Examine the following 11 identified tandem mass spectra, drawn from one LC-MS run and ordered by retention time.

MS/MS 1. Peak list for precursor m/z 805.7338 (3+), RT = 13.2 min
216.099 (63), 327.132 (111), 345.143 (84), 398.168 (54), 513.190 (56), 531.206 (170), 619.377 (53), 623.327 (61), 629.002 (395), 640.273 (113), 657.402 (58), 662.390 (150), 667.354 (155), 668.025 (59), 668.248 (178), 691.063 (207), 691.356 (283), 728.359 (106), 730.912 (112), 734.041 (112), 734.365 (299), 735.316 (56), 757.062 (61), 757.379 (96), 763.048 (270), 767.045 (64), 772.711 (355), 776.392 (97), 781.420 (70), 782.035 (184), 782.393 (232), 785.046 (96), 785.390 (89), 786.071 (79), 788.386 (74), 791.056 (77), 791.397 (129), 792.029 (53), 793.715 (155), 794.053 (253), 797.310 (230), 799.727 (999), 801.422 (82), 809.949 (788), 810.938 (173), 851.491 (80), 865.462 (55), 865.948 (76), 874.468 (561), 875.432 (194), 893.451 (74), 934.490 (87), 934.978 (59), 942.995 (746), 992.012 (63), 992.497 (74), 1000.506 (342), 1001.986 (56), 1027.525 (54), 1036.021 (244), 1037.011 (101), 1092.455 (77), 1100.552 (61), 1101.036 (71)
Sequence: AGSEADHEGTHSTKRGHAKSRPV 0.99
Modifications: none
Chemical formula: C98H159N37O35
Organism: Homo sapiens
Precursor neutral mass: 2414.180 Da
Explained peaks: 216.099 (b3), 327.132 (b4-H2O), 345.143 (b4), 398.168 (b5-H2O), 513.190 (b6-H2O), 531.206 (b6), 657.402 (y6), 662.390 (y12++), 730.912 (y13++), 734.041 (y20+++), 763.048 (y21+++), 797.310 (b8), 799.727 (precursor-H2O+++), 801.422 (y15-NH3++), 809.949 (y15++), 851.491 (y8), 865.462 (y16-H2O++), 865.948 (y16-NH3++), 874.468 (y16++), 934.490 (y17-NH3++), 942.995 (y17++), 992.012 (y18-NH3++), 1000.506 (y18++), 1027.525 (y19-NH3++), 1036.021 (y19++), 1092.455 (b11), 1100.552 (y20++), 1101.036 (b21++)

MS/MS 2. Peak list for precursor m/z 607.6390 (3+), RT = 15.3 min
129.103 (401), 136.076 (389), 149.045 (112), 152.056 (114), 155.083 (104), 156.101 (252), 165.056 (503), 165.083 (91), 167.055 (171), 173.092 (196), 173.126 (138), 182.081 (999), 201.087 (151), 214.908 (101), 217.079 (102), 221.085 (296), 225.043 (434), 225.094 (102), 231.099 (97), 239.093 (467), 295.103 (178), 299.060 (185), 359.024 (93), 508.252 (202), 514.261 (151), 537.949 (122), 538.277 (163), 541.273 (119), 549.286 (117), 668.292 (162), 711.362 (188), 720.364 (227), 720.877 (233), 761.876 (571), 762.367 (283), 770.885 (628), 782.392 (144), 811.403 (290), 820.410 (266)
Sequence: AESHKDLGKKDTETVY 0.90
Modifications: none
Chemical formula: C78H125N21O29
Organism: Homo sapiens
Precursor neutral mass: 1819.895 Da
Explained peaks: 136.076 (imm. Y), 173.092 (a2), 182.081 (y1), 201.087 (b2), 231.099 (TE internal), 668.292 (b6), 711.362 (b13-H2O++), 720.364 (b13++), 761.876 (b14-H2O++), 762.367 (b14-NH3++), 770.885 (b14++), 811.403 (b15-H2O++), 820.410 (b15++)

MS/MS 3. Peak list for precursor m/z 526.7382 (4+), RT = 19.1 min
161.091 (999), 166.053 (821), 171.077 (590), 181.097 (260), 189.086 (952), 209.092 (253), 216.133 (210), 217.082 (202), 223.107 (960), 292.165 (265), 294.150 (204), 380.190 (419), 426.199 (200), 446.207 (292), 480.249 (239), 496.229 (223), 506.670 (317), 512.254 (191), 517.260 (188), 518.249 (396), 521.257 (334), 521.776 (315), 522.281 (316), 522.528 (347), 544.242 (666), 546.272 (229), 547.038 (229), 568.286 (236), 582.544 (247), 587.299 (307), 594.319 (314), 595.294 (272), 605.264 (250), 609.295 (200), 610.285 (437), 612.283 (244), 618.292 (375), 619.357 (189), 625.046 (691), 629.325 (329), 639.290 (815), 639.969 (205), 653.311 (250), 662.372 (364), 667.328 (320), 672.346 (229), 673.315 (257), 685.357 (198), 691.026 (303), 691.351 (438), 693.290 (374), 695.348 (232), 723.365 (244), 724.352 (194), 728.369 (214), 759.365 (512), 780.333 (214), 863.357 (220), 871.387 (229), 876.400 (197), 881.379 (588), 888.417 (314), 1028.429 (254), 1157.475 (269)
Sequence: STSYNRGDSTFESKSYKM[Oxidation] 0.99
Modifications: oxidation on M18
Chemical formula: C88H134N24O34S
Organism: Homo sapiens
Precursor neutral mass: 2102.924 Da
Explained peaks: 161.091 (a2), 166.053 (y1), 171.077 (b2-H2O), 189.086 (b2), 294.150 (y2), 380.190 (y6++), 480.249 (y4-CH4SO), 518.249 (y8++), 544.242 (y4), 610.285 (y15+++), 612.283 (y10++), 639.290 (y16+++), 672.346 (y5), 759.365 (y6), 863.357 (b8-H2O), 871.387 (y7-NH3), 881.379 (b8), 888.417 (y7)

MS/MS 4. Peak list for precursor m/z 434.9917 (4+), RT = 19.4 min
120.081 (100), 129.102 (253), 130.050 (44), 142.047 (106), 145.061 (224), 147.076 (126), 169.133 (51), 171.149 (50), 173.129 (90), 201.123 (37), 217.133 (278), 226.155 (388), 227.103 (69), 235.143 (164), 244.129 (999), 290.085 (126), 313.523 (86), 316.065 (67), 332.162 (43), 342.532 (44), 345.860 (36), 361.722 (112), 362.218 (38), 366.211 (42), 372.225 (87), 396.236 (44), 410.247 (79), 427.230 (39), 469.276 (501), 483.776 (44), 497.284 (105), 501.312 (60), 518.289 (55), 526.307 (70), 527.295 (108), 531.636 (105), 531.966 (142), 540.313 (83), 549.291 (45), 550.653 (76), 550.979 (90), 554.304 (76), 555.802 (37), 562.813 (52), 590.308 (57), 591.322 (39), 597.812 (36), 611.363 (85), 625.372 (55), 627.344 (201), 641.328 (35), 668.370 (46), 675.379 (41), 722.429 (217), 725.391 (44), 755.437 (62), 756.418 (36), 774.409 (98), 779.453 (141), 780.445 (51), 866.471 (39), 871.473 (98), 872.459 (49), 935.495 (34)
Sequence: SGPVRSGPKPFSAPKPQ 0.99
Modifications: none
Chemical formula: C78H125N23O22
Organism: Homo sapiens
Precursor neutral mass: 1735.938 Da
Explained peaks: 120.081 (imm. F), 130.050 (y1-NH3), 145.061 (b2), 147.076 (y1), 226.155 (PK internal), 227.103 (y2-NH3), 235.143 (y4++), 244.129 (y2), 332.162 (PFS internal), 366.211 (y10+++), 372.225 (y3), 410.247 (GPVR internal), 427.230 (y8-H2O++), 469.276 (y4), 497.284 (b5), 531.636 (y15+++), 531.966 (y15+++ isotope), 540.313 (y5), 550.653 (y16+++), 555.802 (b11++), 590.308 (b12-H2O++), 627.344 (y6), 641.328 (b7), 756.418 (y7-H2O), 774.409 (y7), 866.471 (b9), 871.473 (y8)

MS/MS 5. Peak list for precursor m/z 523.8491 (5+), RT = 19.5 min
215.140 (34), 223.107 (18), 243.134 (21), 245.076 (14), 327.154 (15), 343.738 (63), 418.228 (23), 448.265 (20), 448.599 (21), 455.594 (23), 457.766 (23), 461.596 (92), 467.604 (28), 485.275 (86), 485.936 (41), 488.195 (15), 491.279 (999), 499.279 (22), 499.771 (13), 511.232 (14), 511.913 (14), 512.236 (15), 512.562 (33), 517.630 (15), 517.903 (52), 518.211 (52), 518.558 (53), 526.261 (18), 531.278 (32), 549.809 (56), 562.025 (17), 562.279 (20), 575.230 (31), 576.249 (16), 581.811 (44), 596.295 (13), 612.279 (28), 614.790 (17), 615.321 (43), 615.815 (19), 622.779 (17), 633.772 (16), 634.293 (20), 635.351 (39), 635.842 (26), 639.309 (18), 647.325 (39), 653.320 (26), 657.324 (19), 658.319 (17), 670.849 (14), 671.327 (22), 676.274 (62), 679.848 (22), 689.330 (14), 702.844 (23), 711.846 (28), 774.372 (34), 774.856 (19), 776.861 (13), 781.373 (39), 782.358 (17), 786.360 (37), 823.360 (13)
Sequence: IETKGQYDEEEMTM[Oxidation]QQAKRRQ 0.85
Modifications: oxidation on M14
Chemical formula: C106H175N33O40S2
Organism: Homo sapiens
Precursor neutral mass: 2614.209 Da
Explained peaks: 215.140 (a2), 243.134 (b2), 457.766 (y7++), 531.278 (y8++), 549.809 (y9-CH4SO++), 581.811 (y9++), 647.325 (y10++), 679.848 (y11-CH4SO++), 702.844 (y11-H2O++), 711.846 (y11++)

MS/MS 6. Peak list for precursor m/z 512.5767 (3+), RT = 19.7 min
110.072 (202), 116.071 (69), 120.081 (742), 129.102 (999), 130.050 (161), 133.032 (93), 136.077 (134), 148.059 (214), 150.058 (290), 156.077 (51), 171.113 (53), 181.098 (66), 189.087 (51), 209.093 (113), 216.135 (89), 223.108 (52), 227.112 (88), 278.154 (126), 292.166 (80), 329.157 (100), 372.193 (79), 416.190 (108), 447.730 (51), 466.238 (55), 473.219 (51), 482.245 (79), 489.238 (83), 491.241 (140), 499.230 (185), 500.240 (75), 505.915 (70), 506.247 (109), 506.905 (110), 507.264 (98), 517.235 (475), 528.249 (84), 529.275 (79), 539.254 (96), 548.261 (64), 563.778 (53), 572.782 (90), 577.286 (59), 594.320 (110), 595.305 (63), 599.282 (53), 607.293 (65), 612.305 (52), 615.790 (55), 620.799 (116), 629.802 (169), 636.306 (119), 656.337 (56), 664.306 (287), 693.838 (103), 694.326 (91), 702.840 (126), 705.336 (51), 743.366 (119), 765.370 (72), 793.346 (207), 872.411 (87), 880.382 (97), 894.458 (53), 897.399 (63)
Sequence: RGDSTFESKSYKM 0.99
Modifications: none
Chemical formula: C65H102N18O23S
Organism: Homo sapiens
Precursor neutral mass: 1534.708 Da
Explained peaks: 120.081 (imm. F), 136.077 (imm. Y), 150.058 (y1), 156.077 (b3-H2O++), 189.087 (ST internal), 216.135 (SK internal), 278.154 (y2), 292.166 (YK internal), 329.157 (b3), 372.193 (y6++), 416.190 (b4), 489.238 (a5), 499.230 (b5-H2O), 506.905 (precursor-NH3+++), 517.235 (b5), 528.249 (y4), 539.254 (b10-H2O++), 548.261 (b10++), 636.306 (a6), 656.337 (y5), 664.306 (b6), 693.838 (b12++), 743.366 (y6), 793.346 (b7), 872.411 (y7), 880.382 (b8)

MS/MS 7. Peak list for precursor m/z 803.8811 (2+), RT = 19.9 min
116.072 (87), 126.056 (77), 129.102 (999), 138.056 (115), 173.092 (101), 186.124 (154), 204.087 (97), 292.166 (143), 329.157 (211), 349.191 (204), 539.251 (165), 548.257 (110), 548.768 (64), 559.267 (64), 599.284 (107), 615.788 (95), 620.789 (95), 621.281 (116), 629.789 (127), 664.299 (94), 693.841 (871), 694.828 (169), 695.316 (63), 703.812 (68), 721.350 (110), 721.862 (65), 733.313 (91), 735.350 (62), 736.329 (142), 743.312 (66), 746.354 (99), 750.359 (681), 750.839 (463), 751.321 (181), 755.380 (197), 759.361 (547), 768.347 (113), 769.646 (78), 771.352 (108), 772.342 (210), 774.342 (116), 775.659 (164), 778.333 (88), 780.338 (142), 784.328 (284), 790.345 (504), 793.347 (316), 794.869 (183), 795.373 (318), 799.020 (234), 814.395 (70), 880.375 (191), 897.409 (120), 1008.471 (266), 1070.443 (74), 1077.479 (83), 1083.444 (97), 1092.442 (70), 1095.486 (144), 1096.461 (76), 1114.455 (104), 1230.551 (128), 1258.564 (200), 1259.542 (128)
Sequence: RGDSTFESKSYKMA 0.99
Modifications: none
Chemical formula: C68H107N19O24S
Organism: Homo sapiens
Precursor neutral mass: 1605.748 Da
Explained peaks: 292.166 (YK internal), 329.157 (b3), 349.191 (y3), 539.251 (b10-H2O++), 548.257 (b10++), 599.284 (y5), 620.789 (b11-H2O++), 621.281 (b11-NH3++), 629.789 (b11++), 664.299 (b6), 693.841 (b12++), 750.359 (b13-H2O++), 750.839 (b13-NH3++), 759.361 (b13++), 793.347 (b7), 794.869 (precursor-H2O++), 795.373 (precursor-NH3++), 880.375 (b8), 1008.471 (b9), 1077.479 (b10-H2O), 1258.564 (b11)

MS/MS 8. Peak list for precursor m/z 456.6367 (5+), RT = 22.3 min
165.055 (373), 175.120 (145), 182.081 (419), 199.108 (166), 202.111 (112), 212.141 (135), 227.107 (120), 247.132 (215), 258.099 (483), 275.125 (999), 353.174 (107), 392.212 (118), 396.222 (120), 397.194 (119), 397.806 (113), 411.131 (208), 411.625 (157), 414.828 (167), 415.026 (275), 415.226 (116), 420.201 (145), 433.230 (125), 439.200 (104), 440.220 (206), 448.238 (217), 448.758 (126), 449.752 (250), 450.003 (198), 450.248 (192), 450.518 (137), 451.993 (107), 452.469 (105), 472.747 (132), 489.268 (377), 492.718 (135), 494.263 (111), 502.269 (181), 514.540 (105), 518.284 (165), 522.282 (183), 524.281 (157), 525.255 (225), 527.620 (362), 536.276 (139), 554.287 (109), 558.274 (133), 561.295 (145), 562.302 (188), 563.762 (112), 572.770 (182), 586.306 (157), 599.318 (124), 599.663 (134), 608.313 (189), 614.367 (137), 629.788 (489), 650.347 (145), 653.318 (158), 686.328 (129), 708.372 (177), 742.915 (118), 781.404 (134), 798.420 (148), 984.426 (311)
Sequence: HHPETSRPDSNIYKKPPIY 0.90
Modifications: none
Chemical formula: C103H155N29O30
Organism: Homo sapiens
Precursor neutral mass: 2278.147 Da
Explained peaks: 182.081 (y1), 247.132 (a2), 275.125 (b2), 392.212 (y3), 489.268 (y4), 563.762 (b10-H2O++), 572.770 (b10++), 629.788 (b11++), 686.328 (b12++)

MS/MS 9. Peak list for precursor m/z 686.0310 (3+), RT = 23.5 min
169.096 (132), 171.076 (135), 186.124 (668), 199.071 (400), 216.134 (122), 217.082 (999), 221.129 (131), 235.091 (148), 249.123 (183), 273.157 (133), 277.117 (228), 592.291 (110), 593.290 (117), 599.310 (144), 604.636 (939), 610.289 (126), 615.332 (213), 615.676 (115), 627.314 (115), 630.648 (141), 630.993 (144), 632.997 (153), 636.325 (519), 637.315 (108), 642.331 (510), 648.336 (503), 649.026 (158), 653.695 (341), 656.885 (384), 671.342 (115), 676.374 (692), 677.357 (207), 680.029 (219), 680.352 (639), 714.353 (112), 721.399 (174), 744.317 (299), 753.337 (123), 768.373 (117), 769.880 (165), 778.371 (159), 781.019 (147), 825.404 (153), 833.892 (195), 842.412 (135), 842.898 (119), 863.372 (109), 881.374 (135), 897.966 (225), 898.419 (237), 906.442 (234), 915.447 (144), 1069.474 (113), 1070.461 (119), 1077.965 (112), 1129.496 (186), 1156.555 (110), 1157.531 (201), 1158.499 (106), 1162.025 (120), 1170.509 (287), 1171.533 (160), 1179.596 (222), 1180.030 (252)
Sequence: AREEEEQRRIEEQKLL 0.90
Modifications: none
Chemical formula: C85H146N28O31
Organism: Homo sapiens
Precursor neutral mass: 2055.071 Da
Explained peaks: 656.885 (y10++), 680.029 (precursor-H2O+++), 680.352 (precursor-NH3+++), 721.399 (y11++), 744.317 (b6), 778.371 (b12++), 833.892 (b13-NH3++), 842.412 (b13++), 906.442 (b14++)

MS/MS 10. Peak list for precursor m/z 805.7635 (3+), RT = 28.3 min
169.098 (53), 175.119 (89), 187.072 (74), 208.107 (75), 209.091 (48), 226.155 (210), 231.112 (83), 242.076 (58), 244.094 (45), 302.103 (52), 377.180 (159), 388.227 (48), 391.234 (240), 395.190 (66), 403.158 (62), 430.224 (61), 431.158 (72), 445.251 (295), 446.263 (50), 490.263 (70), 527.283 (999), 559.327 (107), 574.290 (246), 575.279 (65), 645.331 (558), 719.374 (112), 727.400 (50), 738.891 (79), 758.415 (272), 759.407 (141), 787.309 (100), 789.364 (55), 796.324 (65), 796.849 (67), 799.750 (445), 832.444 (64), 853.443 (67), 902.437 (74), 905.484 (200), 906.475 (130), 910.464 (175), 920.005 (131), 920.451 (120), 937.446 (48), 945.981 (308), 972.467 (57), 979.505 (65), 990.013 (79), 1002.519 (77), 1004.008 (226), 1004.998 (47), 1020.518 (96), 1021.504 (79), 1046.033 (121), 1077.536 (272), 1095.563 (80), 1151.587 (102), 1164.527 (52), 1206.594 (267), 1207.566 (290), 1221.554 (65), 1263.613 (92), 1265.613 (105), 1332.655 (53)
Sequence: QPVSLANTQPRGPPASSPAPAPKF 0.90
Modifications: none
Chemical formula: C108H171N31O32
Organism: Homo sapiens
Precursor neutral mass: 2414.269 Da
Explained peaks: 208.107 (b2-H2O), 209.091 (b2-NH3), 391.234 (y3), 395.190 (b4-NH3), 559.327 (y5), 727.400 (y7), 738.891 (y15++), 799.750 (precursor-H2O+++), 853.443 (y17++), 910.464 (y18++), 920.451 (b19-NH3++), 945.981 (y19++), 1002.519 (y20++), 1004.008 (b21-H2O++), 1046.033 (y21++), 1095.563 (y22++), 1206.594 (y13-NH3)

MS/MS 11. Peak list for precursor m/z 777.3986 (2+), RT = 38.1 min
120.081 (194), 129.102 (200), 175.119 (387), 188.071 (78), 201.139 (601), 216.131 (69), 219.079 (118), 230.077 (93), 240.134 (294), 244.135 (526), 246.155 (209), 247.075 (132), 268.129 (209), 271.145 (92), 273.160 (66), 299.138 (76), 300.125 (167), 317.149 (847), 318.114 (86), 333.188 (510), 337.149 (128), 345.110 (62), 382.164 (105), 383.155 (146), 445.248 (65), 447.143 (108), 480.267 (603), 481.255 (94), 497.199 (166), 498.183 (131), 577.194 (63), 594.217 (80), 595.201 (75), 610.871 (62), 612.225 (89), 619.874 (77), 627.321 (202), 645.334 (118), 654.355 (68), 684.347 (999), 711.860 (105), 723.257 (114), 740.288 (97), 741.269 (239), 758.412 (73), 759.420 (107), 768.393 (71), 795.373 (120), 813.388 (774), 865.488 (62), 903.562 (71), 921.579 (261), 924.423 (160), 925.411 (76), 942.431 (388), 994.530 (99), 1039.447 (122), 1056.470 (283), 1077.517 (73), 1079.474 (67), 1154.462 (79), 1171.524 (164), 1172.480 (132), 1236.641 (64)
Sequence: DMAEIEKFDKSKL 0.90
Modifications: none
Chemical formula: C68H112N16O23S
Organism: Homo sapiens
Precursor neutral mass: 1552.783 Da
Explained peaks: 120.081 (imm. F), 219.079 (a2), 247.075 (b2), 318.114 (b3), 654.355 (y11++), 711.860 (b12++), 768.393 (precursor-H2O++), 1079.474 (b9)

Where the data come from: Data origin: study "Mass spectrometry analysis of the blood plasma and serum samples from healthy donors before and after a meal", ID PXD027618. Sample organism: Homo sapiens. Healthy donors gave serum before a meal and 3, 5, 7 and 9 h after a meal to follow how microbiota-derived (non-human) peptides in the bloodstream change over time after food intake. Serum peptidomes were searched against a combined human and human-microbiota protein database. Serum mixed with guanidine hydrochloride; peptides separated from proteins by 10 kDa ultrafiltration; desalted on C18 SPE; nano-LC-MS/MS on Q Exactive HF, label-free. The peptides were analyzed without enzymatic digestion. MS/MS acquired on Q Exactive HF.